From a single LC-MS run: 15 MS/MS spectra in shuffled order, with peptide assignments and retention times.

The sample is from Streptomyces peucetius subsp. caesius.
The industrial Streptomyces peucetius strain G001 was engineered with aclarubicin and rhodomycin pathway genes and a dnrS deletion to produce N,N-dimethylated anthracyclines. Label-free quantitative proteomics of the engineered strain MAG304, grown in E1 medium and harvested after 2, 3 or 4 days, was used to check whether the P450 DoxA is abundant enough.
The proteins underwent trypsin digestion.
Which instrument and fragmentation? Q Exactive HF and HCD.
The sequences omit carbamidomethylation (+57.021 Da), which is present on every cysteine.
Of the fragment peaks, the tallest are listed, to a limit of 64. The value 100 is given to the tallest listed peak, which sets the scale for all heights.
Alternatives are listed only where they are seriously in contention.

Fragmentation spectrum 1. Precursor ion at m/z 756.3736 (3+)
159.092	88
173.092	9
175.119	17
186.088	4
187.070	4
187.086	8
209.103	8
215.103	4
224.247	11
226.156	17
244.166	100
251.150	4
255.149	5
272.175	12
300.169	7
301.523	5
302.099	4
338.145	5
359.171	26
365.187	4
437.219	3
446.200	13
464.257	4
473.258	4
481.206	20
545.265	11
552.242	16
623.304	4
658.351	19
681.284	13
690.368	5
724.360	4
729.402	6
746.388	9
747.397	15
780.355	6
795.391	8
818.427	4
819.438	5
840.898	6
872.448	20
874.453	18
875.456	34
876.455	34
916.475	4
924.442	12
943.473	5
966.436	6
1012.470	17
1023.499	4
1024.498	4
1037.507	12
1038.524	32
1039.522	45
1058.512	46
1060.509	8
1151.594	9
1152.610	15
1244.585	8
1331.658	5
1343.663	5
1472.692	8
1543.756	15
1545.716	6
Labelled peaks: {"y2": 244.166, "y6": 724.360, "y7": 795.391, "y8": 924.442, "y9": 1023.499, "b4": 446.200, "b5": 545.265, "b6": 658.351, "b8": 872.448, "b9": 943.473, "b10": 1058.512, "b11": 1244.585, "b12": 1343.663, "b13": 1472.692, "b14": 1543.756, "b15^2": 840.898, "b18^2": 1012.470, "y2-H2O": 226.156, "int. DA": 187.070, "int. AH": 209.103, "int. DV": 215.103, "int. HI": 251.150, "int. DAD": 302.099, "int. EAH": 338.145, "int. HIDD": 481.206, "W immonium": 159.092, "y9+i": 1024.498}
Candidates, best first:
#1 SRSDVLVDADWVEAHIDDPK, 99%
Elution time: 52.5 minutes

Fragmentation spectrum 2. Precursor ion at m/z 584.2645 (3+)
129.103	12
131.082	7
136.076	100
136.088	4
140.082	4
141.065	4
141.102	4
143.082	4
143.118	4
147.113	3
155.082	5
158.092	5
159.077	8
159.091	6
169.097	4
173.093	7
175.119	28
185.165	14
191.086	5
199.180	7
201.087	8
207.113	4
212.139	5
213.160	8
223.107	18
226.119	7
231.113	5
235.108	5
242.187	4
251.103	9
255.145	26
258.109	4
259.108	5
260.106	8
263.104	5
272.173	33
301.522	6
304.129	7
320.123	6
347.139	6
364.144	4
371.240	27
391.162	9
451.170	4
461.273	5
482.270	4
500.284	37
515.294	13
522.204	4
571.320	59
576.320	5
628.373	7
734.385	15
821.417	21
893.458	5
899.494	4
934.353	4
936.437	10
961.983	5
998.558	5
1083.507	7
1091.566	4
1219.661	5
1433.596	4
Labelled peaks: {"y1": 175.119, "y2": 272.173, "y3": 371.240, "y4": 500.284, "y5": 571.320, "y6": 734.385, "y7": 821.417, "y8": 936.437, "y9": 1083.507, "b2": 159.077, "y1-NH3": 158.092, "y2-NH3": 255.145, "y4-H2O": 482.270, "b2-H2O": 141.065, "b3-H2O": 304.129, "b4-H2O": 391.162, "b5-H2O": 522.204, "a2": 131.082, "int. AE-CO": 173.093, "int. AE": 201.087, "int. YA-CO": 207.113, "int. SY-CO": 223.107, "int. YA": 235.108, "int. SY": 251.103, "int. MQ": 260.106, "int. FD": 263.104, "int. SMQ": 347.139, "Y immonium": 136.076}
Candidates, best first:
#1 ASYSMQFDSYAEVPR, 99%
Elution time: 46.6 minutes

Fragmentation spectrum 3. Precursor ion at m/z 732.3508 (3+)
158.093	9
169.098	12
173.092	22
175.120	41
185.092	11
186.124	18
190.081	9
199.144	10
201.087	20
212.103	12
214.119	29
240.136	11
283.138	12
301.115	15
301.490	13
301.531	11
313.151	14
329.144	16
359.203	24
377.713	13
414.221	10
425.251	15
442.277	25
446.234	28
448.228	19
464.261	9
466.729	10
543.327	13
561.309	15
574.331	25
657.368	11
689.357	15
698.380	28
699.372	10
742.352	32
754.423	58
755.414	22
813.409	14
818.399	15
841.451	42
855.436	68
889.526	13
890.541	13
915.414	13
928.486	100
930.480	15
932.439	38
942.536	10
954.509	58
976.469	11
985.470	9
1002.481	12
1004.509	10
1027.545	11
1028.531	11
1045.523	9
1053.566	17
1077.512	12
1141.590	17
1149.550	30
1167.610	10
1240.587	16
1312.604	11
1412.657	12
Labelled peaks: {"y1": 175.120, "y3": 448.228, "y4": 561.309, "y5": 698.380, "y6": 813.409, "y7": 976.469, "y8": 1077.512, "y9": 1240.587, "y11": 1412.657, "b2": 201.087, "b3": 329.144, "y1-NH3": 158.093, "a2": 173.092}
Candidates, best first:
#1 AEQLGFHTAYTYDHLSWR, 99%
Looks chimeric with: LAAHADYLVVNVSSPNTPGLR [z=3] - y4 442.277, b5 464.261, y5 543.327, y6 657.368, b7 742.352, y7 754.423, y8 841.451, b8 855.436, y9 928.486, b9 954.509, b10 1053.566, y11 1141.590, b11 1167.610
Elution time: 46.9 minutes

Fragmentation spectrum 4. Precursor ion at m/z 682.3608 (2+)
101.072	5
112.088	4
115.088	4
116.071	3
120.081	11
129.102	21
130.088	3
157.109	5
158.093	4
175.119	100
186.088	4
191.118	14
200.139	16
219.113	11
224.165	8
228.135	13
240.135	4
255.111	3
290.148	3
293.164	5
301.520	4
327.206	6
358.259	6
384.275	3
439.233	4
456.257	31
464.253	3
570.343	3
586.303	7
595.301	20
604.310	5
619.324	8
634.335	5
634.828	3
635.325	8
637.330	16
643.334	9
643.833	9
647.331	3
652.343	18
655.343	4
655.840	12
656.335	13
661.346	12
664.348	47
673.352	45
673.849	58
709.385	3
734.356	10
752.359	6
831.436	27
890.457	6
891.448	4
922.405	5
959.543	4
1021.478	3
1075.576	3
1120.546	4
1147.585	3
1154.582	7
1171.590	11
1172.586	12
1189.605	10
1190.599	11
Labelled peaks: {"y1": 175.119, "y2": 290.148, "y5": 637.330, "y6": 752.359, "y10^2": 604.310, "b4": 456.257, "b7": 890.457, "b10": 1189.605, "b10^2": 595.301, "y1-H2O": 157.109, "y1-NH3": 158.093, "y5-H2O": 619.324, "y6-H2O": 734.356, "y7-NH3": 891.448, "y10-NH3": 1190.599, "b4-NH3": 439.233, "b6-H2O": 709.385, "b10-H2O": 1171.590, "b10-NH3": 1172.586, "b10-H2O^2": 586.303, "prec-H2O^2": 673.352, "prec-NH3^2": 673.849, "R-NH3 immonium": 112.088}
Candidates, best first:
#1 RLADRDYALDR, 99%
Elution time: 24.2 minutes

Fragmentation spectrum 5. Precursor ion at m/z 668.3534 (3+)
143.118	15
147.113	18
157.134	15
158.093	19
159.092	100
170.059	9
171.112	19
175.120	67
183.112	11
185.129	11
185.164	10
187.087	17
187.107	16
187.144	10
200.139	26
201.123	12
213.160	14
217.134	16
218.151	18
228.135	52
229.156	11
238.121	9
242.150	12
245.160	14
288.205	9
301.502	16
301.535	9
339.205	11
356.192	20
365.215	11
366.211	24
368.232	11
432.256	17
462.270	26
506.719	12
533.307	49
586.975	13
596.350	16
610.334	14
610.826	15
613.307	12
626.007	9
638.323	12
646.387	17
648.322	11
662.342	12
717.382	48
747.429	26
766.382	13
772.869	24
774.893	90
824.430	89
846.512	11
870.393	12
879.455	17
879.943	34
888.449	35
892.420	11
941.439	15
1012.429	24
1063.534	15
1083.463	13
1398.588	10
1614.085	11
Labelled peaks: {"y1": 175.120, "y4": 432.256, "y5": 533.307, "y6": 646.387, "y7": 747.429, "y8": 846.512, "y11^2": 610.334, "y13^2": 717.382, "y14^2": 774.893, "y15^2": 824.430, "y16^2": 888.449, "b3": 228.135, "b4": 356.192, "y1-NH3": 158.093, "y7-H2O^2": 365.215, "y16-H2O^2": 879.455, "y16-NH3^2": 879.943, "b8-H2O": 766.382, "a3": 200.139, "prec-H2O^3": 662.342, "int. GI-CO": 143.118, "int. GI": 171.112, "int. VT-H2O": 183.112, "int. VT": 201.123, "int. IQ": 242.150}
Candidates, best first:
#1 GGIQVDVDRGCVTITGTVR, 99%
Elution time: 44.6 minutes

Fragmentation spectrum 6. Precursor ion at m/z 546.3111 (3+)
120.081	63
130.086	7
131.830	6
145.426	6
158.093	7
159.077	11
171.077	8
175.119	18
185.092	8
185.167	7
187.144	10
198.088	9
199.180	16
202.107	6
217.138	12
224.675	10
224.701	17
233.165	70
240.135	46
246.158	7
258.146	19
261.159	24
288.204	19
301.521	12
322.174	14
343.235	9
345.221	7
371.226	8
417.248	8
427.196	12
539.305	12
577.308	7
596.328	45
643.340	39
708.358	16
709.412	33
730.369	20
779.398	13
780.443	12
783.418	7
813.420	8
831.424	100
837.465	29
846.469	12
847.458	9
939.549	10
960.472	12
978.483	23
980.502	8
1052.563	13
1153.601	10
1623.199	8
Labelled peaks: {"y1": 175.119, "y2": 246.158, "y3": 345.221, "y5": 539.305, "y6": 596.328, "y7": 709.412, "y8": 780.443, "y9": 837.465, "y12": 1052.563, "y13": 1153.601, "y13^2": 577.308, "b2": 159.077, "b3": 258.146, "b4": 371.226, "y1-NH3": 158.093, "b3-H2O": 240.135, "a4": 343.235}
Candidates, best first:
#1 GTVLITGGTGALGGHVAR, 99%
Elution time: 38.1 minutes

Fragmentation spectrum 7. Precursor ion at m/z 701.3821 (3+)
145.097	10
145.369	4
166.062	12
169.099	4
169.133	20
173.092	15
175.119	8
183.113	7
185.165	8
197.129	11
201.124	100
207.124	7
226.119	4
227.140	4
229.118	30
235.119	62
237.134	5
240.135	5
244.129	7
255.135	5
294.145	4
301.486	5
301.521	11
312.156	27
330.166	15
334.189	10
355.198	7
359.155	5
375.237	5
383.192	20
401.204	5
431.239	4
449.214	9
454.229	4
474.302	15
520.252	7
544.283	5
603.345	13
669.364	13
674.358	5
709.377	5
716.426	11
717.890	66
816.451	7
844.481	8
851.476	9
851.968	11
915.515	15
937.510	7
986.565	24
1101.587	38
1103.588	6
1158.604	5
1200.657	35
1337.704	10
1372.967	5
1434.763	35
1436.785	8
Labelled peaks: {"y1": 175.119, "y3": 375.237, "y4": 474.302, "y5": 603.345, "y6": 716.426, "y7": 844.481, "y8": 915.515, "y9": 986.565, "y10": 1101.587, "y11": 1200.657, "y12": 1337.704, "y12^2": 669.364, "y13": 1434.763, "y13^2": 717.890, "y16^2": 851.476, "y18^2": 937.510, "b2": 229.118, "b3": 330.166, "b4": 401.204, "y13-NH3^2": 709.377, "b3-H2O": 312.156, "b4-H2O": 383.192, "b5-H2O": 454.229, "a2": 201.124, "int. TA-CO": 145.097, "int. AP": 169.099, "int. PV-CO": 169.133, "int. TA": 173.092, "int. PV": 197.129, "int. PH-CO": 207.124, "int. TAA-H2O": 226.119, "int. PH": 235.119, "int. HV": 237.134, "int. AAP": 240.135, "int. TAA": 244.129, "int. VPH": 334.189, "int. PVPH": 431.239, "int. PHVD": 449.214, "int. PHVDA": 520.252}
Candidates, best first:
#1 DLTAAPVPHVDAAQIEVVTR, 99%
Elution time: 50.0 minutes

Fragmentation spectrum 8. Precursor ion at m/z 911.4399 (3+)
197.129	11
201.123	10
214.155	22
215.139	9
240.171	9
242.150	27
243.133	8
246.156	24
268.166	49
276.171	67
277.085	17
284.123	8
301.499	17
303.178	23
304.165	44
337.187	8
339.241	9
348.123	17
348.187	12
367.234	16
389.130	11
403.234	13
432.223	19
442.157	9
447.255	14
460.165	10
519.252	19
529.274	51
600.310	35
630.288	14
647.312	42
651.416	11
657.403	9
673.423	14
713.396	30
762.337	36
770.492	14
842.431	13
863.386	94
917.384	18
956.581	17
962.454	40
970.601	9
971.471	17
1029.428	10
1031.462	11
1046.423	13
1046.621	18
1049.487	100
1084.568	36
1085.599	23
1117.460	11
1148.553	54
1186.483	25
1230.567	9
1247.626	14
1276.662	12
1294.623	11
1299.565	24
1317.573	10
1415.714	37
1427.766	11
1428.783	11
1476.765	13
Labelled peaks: {"y2": 246.156, "y4": 432.223, "y5": 519.252, "y6": 647.312, "y7": 762.337, "y8": 863.386, "y9": 962.454, "y10": 1049.487, "y11": 1148.553, "y12": 1247.626, "y14": 1415.714, "b4": 389.130, "b5": 460.165, "b9": 917.384, "b10": 1046.423, "b11": 1117.460, "b13": 1317.573, "y6-NH3": 630.288, "b5-H2O": 442.157, "b12-H2O": 1186.483, "b13-H2O": 1299.565, "int. SL": 201.123, "int. QL-CO": 214.155, "int. LE-CO": 215.139, "int. QL": 242.150, "int. LE": 243.133, "int. PAV": 268.166, "int. PAVV": 367.234}
Candidates, best first:
#1 DGDTASEQLEASLPAVVSVTDQSGEAR, 99%
Elution time: 57.1 minutes

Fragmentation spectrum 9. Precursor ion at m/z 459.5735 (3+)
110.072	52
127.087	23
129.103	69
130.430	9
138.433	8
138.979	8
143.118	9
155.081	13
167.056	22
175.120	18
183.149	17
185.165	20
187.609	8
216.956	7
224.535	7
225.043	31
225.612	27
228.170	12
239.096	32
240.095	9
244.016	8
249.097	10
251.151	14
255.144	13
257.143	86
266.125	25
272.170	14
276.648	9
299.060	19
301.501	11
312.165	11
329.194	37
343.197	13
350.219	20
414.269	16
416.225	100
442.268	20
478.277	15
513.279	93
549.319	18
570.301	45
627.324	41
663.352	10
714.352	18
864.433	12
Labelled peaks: {"y1": 175.120, "y2": 272.170, "y3": 329.194, "y4": 416.225, "y5": 513.279, "y5^2": 257.143, "y6": 570.301, "y7": 627.324, "y8": 714.352, "b3": 350.219, "b4": 478.277, "b5": 549.319, "b6": 663.352, "b9": 864.433, "y2-NH3": 255.144, "y3-NH3": 312.165, "y6-H2O^2": 276.648, "a2": 185.165, "int. GP-CO": 127.087, "int. GP": 155.081, "int. IH": 251.151, "int. HQ": 266.125, "H immonium": 110.072}
Candidates, best first:
#1 VIHQANSGGPSGPR, 99%
Elution time: 16.7 minutes

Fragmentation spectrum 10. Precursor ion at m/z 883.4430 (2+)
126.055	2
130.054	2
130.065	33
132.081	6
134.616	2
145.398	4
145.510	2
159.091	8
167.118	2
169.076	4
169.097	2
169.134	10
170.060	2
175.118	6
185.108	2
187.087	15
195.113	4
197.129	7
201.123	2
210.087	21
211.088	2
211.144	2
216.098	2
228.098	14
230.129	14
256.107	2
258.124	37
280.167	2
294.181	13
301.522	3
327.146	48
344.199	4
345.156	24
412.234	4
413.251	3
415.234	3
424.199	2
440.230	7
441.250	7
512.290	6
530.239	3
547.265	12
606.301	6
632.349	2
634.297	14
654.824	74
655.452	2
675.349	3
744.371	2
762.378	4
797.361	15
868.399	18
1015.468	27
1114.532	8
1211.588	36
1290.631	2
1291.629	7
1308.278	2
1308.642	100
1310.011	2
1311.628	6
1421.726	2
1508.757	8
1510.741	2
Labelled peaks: {"y1": 175.118, "y5": 547.265, "y6": 634.297, "y7": 797.361, "y8": 868.399, "y9": 1015.468, "y10": 1114.532, "y11": 1211.588, "y11^2": 606.301, "y12": 1308.642, "y12^2": 654.824, "y13": 1421.726, "y14": 1508.757, "b2": 258.124, "b3": 345.156, "y5-NH3": 530.239, "y12-H2O": 1290.631, "b3-H2O": 327.146, "b4-H2O": 440.230, "a2": 230.129, "int. PP-CO": 167.118, "int. PV-CO": 169.134, "int. PP": 195.113, "int. PV": 197.129, "int. SL": 201.123, "int. LP": 211.144, "int. PPV": 294.181, "int. PVF": 344.199, "int. PVFA": 415.234, "int. PPVF": 441.250, "int. PPVFA": 512.290, "int. PPVFAY": 675.349, "W immonium": 159.091}
Candidates, best first:
#1 AWSLPPVFAYSPGAM[+15.9949]R, 98%
Elution time: 65.2 minutes

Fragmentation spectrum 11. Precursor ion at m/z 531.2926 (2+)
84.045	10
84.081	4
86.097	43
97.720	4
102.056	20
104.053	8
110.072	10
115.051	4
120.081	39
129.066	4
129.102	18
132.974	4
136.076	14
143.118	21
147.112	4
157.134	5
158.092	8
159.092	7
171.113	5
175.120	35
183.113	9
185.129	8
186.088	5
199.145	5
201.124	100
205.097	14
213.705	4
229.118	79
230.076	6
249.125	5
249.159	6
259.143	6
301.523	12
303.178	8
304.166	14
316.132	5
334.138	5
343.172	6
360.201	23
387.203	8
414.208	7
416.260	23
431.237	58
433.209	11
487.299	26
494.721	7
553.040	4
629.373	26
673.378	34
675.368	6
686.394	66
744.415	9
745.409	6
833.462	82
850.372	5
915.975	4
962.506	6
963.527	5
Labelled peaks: {"y1": 175.120, "y2": 303.178, "y3": 360.201, "y4": 431.237, "y6": 629.373, "y7": 686.394, "y8": 833.462, "y9": 962.506, "b2": 229.118, "b4": 433.209, "y1-NH3": 158.092, "y3-NH3": 343.172, "y4-NH3": 414.208, "a2": 201.124, "int. AG": 129.066, "int. VA-CO": 143.118, "int. VA": 171.113, "int. GQ": 186.088, "int. VV": 199.145, "int. FG": 205.097, "int. FGV": 304.166, "int. EFG-H2O": 316.132, "int. EFG": 334.138, "E-H2O immonium": 84.045, "E immonium": 102.056, "F immonium": 120.081}
Candidates, best first:
#1 VEFGVVAGQR, 99%
Elution time: 35.7 minutes

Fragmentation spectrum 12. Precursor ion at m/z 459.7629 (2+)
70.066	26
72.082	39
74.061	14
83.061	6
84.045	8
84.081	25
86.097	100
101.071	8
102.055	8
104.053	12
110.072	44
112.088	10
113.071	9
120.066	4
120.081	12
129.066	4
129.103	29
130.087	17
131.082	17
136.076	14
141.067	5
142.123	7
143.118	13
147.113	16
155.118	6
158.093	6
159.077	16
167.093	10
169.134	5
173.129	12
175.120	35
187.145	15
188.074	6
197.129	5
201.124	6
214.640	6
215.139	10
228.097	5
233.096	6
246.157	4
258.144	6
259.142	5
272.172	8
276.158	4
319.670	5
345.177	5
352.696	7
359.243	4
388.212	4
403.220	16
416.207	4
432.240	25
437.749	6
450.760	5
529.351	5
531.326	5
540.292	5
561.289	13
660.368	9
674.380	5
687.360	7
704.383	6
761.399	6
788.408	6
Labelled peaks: {"y1": 175.120, "y2": 272.172, "y5": 704.383, "y5^2": 352.696, "y6^2": 403.220, "b2": 215.139, "y1-NH3": 158.093, "y4-NH3": 540.292, "y5-NH3": 687.360, "y6-NH3": 788.408, "b2-H2O": 197.129, "a2": 187.145, "prec-H2O^2": 450.760, "P immonium": 70.066, "T immonium": 74.061, "E-H2O immonium": 84.045, "L/I immonium": 86.097, "E immonium": 102.055, "R-NH3 immonium": 112.088, "F immonium": 120.081}
Candidates, best first:
#1 ITFERPR, 98%
Elution time: 26.2 minutes

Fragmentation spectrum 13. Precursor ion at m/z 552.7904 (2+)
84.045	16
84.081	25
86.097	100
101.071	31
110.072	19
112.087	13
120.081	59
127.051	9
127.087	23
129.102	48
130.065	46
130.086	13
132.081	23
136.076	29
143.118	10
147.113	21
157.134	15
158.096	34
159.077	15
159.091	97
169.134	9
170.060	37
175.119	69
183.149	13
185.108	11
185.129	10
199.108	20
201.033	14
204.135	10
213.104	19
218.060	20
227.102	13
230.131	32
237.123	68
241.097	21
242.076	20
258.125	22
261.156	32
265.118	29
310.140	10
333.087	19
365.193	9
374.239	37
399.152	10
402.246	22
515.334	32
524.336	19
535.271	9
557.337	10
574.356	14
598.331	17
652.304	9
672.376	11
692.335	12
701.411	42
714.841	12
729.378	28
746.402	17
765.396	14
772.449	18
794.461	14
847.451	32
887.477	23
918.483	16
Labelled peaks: {"y1": 147.113, "y2": 204.135, "y3": 261.156, "y4": 374.239, "y6": 574.356, "y8": 746.402, "y9": 847.451, "y10": 918.483, "b2": 258.125, "y1-H2O": 129.102, "y1-NH3": 130.086, "y8-NH3": 729.378, "y8-NH3^2": 365.193, "a2": 230.131, "K-NH3 immonium": 84.081, "L/I immonium": 86.097, "W immonium": 159.091}
Candidates, best first:
#1 WATGDTVLGGK, 99%
Elution time: 36.6 minutes

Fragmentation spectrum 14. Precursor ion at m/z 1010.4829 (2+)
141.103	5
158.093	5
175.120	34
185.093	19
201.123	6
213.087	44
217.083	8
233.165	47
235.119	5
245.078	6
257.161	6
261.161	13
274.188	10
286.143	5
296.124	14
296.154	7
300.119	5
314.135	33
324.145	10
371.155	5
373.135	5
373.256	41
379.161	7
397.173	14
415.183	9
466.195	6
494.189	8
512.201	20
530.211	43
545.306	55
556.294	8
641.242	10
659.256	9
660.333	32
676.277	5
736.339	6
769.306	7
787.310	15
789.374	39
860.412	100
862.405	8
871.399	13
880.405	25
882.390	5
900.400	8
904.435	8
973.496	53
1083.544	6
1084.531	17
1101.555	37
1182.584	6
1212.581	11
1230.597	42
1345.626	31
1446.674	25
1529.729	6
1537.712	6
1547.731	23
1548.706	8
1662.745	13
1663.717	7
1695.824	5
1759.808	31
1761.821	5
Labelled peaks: {"y1": 175.120, "y2": 274.188, "y3": 373.256, "y5": 545.306, "y6": 660.333, "y7": 789.374, "y8": 860.412, "y9": 973.496, "y10": 1101.555, "y11": 1230.597, "y12": 1345.626, "y13": 1446.674, "y14": 1547.731, "y15": 1662.745, "y16": 1759.808, "y16^2": 880.405, "b2": 261.161, "y1-NH3": 158.093, "y2-NH3": 257.161, "y10-H2O": 1083.544, "y10-NH3": 1084.531, "y11-H2O": 1212.581, "y16-H2O^2": 871.399, "a2": 233.165, "int. PD-CO": 185.093, "int. PD": 213.087, "int. DT": 217.083, "int. DE": 245.078, "int. PDT-H2O": 296.124, "int. PDT": 314.135, "int. DEQ": 373.135, "int. PDTT": 415.183, "int. PDTTD": 530.211, "int. PDTTDE": 659.256}
Candidates, best first:
#1 FLPDTTDEQLAEDGDVVR, 99%
Elution time: 45.2 minutes

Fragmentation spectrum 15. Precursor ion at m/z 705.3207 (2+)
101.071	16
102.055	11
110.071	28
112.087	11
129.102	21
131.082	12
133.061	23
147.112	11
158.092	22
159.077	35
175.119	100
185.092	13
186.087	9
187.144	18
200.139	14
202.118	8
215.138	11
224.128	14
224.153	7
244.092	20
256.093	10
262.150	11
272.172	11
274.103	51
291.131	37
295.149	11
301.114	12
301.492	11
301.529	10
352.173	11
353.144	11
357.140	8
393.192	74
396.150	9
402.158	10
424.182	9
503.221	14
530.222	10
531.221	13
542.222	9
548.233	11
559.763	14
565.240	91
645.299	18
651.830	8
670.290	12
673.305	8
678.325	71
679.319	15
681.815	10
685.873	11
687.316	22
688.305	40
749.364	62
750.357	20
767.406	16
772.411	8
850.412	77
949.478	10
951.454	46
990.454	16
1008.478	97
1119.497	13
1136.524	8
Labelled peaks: {"y1": 175.119, "y2": 262.150, "y3": 393.192, "y5": 565.240, "y6": 678.325, "y7": 749.364, "y8": 850.412, "y9": 951.454, "y10": 1008.478, "y11": 1136.524, "b2": 159.077, "b3": 274.103, "b4": 402.158, "y1-NH3": 158.092, "y10-H2O": 990.454, "y11-NH3": 1119.497, "y11-H2O^2": 559.763, "b3-H2O": 256.093, "b6-H2O": 542.222, "a2": 131.082, "int. QG": 186.087, "int. DQ": 244.092, "int. GDQ": 301.114, "Q immonium": 101.071, "R-NH3 immonium": 112.087}
Candidates, best first:
#1 TGDQGTTALGDMSR, 99%
Elution time: 28.8 minutes